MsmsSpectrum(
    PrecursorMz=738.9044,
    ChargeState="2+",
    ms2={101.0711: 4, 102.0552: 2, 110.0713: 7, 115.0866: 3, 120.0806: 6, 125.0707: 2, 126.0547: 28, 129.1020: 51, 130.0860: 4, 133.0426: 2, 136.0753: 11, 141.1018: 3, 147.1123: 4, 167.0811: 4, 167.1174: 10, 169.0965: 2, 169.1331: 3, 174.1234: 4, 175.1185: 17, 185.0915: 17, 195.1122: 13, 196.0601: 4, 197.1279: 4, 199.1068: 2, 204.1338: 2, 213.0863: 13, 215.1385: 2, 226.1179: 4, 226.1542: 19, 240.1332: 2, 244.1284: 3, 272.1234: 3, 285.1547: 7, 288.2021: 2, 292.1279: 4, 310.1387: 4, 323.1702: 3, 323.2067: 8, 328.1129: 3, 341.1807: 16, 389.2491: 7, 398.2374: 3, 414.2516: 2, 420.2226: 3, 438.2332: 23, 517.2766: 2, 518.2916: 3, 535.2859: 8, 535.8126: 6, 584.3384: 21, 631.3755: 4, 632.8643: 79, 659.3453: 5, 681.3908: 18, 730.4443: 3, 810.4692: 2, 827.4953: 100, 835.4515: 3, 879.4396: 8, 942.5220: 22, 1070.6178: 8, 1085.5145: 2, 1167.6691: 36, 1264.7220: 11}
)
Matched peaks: imm(E) = 102.06 | internal PP-CO = 167.12 | internal PV-CO = 169.13 | y(1) = 175.12 | a(2) = 185.09 | internal PP = 195.11 | internal PV = 197.13 | b(2) = 213.09 | internal TI = 215.14 | internal PK = 226.15 | internal KD = 244.13 | y(2) = 288.20 | b(3)-H2O = 292.13 | b(3) = 310.14 | internal PPK = 323.21 | internal PKD = 341.18 | y(3) = 389.25 | y(7)^2 = 414.25 | internal PPKD = 438.23 | b(5)-H2O = 517.28 | y(4) = 518.29 | b(5) = 535.29 | y(9)^2 = 535.81 | y(10)^2 = 584.34 | y(5) = 631.38 | y(11)^2 = 632.86 | y(12)^2 = 681.39 | y(6) = 730.44 | y(7)-NH3 = 810.47 | y(7) = 827.50 | y(8) = 942.52 | y(9) = 1070.62 | y(10) = 1167.67 | y(11) = 1264.72
Assignment: DPPPKDPVIETIR 0.99
Modifications: none; Elemental formula: C66H109N17O21; Mass error: -2.8 ppm; Share of listed intensity explained: 72%; Cleavages seen: 12 of 12; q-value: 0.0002; Precursor neutral mass: 1475.794 Da; Residues the ladder does not order: none

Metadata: The biological material was derived from Rattus norvegicus. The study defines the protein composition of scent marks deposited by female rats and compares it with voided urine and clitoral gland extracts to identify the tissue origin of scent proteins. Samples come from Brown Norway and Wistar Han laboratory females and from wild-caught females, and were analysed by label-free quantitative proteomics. Recorded for this sample: method: nanoLC-MS/MS, data-dependent acquisition, label-free. Proteolytic enzyme: trypsin.